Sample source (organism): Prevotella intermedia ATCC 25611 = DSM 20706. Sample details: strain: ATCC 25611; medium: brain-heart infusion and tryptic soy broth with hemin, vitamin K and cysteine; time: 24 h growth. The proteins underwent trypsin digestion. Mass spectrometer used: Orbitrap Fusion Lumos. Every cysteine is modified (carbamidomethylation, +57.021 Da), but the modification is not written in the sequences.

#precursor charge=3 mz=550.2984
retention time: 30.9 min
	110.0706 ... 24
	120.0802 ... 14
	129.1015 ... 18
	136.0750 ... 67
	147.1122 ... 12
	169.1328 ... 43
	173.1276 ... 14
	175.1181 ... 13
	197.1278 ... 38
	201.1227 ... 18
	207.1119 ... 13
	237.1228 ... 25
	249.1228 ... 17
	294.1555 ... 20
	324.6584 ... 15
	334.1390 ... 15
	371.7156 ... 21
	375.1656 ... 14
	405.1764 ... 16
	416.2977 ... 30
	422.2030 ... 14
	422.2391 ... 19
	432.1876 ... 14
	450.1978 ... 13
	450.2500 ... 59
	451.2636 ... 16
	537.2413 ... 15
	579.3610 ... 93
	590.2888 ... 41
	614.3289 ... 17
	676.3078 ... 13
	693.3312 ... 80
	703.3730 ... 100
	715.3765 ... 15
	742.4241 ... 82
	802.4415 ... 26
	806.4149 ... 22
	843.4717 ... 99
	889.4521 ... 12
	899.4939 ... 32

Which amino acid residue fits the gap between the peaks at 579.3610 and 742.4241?
The two peaks differ by 163.0631; this matches tyrosine (Y), residue mass 163.0633.

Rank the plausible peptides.
VGHLDNGLTYYIRK
Certainty: 0.99

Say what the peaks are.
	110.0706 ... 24 [imm H]
	120.0802 ... 14 [n/a]
	129.1015 ... 18 [a2]
	136.0750 ... 67 [imm Y]
	147.1122 ... 12 [y1]
	169.1328 ... 43 [n/a]
	173.1276 ... 14 [n/a]
	175.1181 ... 13 [n/a]
	197.1278 ... 38 [n/a]
	201.1227 ... 18 [n/a]
	207.1119 ... 13 [n/a]
	237.1228 ... 25 [n/a]
	249.1228 ... 17 [n/a]
	294.1555 ... 20 [b3]
	324.6584 ... 15 [n/a]
	334.1390 ... 15 [n/a]
	371.7156 ... 21 [y5++]
	375.1656 ... 14 [n/a]
	405.1764 ... 16 [n/a]
	416.2977 ... 30 [y3]
	422.2030 ... 14 [n/a]
	422.2391 ... 19 [y6++]
	432.1876 ... 14 [n/a]
	450.1978 ... 13 [n/a]
	450.2500 ... 59 [n/a]
	451.2636 ... 16 [n/a]
	537.2413 ... 15 [n/a]
	579.3610 ... 93 [y4]
	590.2888 ... 41 [n/a]
	614.3289 ... 17 [n/a]
	676.3078 ... 13 [b7-NH3]
	693.3312 ... 80 [b7]
	703.3730 ... 100 [n/a]
	715.3765 ... 15 [n/a]
	742.4241 ... 82 [y5]
	802.4415 ... 26 [n/a]
	806.4149 ... 22 [b8]
	843.4717 ... 99 [y6]
	889.4521 ... 12 [b9-H2O]
	899.4939 ... 32 [n/a]

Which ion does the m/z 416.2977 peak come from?
m/z 416.2977 represents y3, namely the last 3 residues (IRK), charge 1+.

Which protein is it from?
Peptidase M16 (CUC04_10990, A0A2G9IDH9), residues 38 to 51; it is shared, with other genes numbering 13.

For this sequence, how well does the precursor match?
m/z (calc) = 550.2984; error = 0.0 ppm.

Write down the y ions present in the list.
y1, y3, y4, y5 and y6.